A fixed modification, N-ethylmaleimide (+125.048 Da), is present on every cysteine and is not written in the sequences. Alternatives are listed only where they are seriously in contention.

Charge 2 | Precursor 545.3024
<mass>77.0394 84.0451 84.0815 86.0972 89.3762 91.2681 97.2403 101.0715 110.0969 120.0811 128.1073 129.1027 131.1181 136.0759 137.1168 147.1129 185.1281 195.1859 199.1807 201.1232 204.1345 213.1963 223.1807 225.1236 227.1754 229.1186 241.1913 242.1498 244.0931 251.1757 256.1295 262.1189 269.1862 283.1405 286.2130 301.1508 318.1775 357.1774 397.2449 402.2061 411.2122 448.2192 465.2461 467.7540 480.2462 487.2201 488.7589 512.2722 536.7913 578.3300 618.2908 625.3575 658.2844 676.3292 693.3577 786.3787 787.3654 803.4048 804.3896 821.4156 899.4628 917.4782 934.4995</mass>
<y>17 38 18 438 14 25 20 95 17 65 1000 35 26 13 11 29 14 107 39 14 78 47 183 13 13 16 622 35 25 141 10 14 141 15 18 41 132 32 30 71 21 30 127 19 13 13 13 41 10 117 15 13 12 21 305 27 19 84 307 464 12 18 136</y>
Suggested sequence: [Acetyl]-LLQDLFNGK
Certainty: likely
Other possibilities: none in contention
Interpreted peaks: 84.05 Q-NH3 immonium | 84.08 K-NH3 immonium | 86.10 L/I immonium | 101.07 Q immonium | 120.08 F immonium | 128.11 a1 | 129.10 y1-H2O | 147.11 y1 | 201.12 internal-DL-CO | 204.13 y2 | 229.12 internal-DL | 241.19 a2 | 242.15 internal-LQ | 244.09 internal-QD | 251.18 b2-H2O | 262.12 internal-FN | 269.19 b2 | 301.15 y3-NH3 | 318.18 y3 | 357.18 internal-LQD | 397.24 b3 | 402.21 y7-H2O 2+ | 411.21 y7 2+ | 448.22 y4-NH3 | 465.25 y4 | 467.75 y8 2+ | 512.27 b4 | 536.79 prec-NH3 2+ | 578.33 y5 | 625.36 b5 | 676.33 y6-NH3 | 693.36 y6 | 803.40 y7-H2O | 804.39 y7-NH3 | 821.42 y7 | 917.48 y8-NH3 | 934.50 y8

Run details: The sample was prepared from Drosophila melanogaster. The study asks how the E3 ubiquitin ligase Hakai contributes to the m6A mRNA methyltransferase complex in Drosophila S2R+ cells. Proteome analyses compared Hakai-depleted cells with lacZ dsRNA control cells using SILAC forward and reverse label swaps, and label-free proteomes were acquired for control knockdowns. Sample conditions: strain: S2R+; material: cells; silac mix: Hakai knockdown (heavy) vs lacZ control knockdown (light), forward. Protease used: trypsin. Instrument: Q Exactive Plus, HCD.